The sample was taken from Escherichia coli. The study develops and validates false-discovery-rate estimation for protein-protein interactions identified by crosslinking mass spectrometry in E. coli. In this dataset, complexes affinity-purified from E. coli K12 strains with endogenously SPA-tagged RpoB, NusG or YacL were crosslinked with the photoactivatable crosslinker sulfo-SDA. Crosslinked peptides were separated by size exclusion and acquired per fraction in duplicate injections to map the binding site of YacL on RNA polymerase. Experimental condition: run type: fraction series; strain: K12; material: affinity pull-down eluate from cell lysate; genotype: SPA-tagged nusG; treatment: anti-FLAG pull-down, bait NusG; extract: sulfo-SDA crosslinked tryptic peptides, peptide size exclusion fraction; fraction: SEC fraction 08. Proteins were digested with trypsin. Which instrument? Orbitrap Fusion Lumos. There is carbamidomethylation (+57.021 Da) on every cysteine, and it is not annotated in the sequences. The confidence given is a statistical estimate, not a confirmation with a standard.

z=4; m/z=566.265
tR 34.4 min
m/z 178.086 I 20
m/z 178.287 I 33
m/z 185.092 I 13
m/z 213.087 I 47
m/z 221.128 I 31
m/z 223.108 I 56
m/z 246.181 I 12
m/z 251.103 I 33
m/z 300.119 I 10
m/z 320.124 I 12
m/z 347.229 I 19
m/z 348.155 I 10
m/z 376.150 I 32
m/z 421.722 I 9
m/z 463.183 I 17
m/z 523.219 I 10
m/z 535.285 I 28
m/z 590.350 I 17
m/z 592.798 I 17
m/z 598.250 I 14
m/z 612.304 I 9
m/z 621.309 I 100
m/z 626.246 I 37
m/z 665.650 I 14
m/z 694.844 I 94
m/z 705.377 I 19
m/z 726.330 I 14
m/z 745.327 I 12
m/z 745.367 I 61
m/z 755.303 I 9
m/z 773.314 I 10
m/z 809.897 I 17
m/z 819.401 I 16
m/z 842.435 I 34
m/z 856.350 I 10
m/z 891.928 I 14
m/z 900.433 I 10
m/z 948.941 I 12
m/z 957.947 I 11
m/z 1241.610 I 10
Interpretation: YSPDYFTFGDVQHDKDTVK (prob. 0.99)
Chemical formula: C103H144N24O34; Share of listed intensity explained: 85%; Bond coverage: 14 of 18; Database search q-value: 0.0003; Protein match: Glucans biosynthesis protein G (mdoG, P67556); Residues: 108-126; Taxon: Escherichia coli; Neutral mass: 2261.031 Da
Ions assigned: y(2) +VK at 246.18, y(3) +T at 347.23, y(5) +KD at 590.35, y(6) +D at 705.38, y(7) +H at 842.44, y(7)++ at 421.72, y(9)++ +VQ at 535.29, y(10)++ +D at 592.80, y(11) +G at 1241.61, y(11)++ at 621.31, y(12)++ +F at 694.84, y(13)++ +T at 745.37, y(15)++ +YF at 900.43, y(16)++ +D at 957.95, b(2) +YS at 251.10, b(3) +P at 348.16, b(4) +D at 463.18, b(5) +Y at 626.25, b(6) +F at 773.31, y(11)-H2O++ at 612.30, y(14)-H2O++ at 809.90, y(15)-NH3++ at 891.93, y(16)-H2O++ at 948.94, b(6)-H2O at 755.30, b(7)-H2O at 856.35, a(2) at 223.11, a(5) at 598.25, internal SP at 185.09, internal PD at 213.09, internal SPD at 300.12, internal FGD at 320.12, internal PDY at 376.15, internal PDYF at 523.22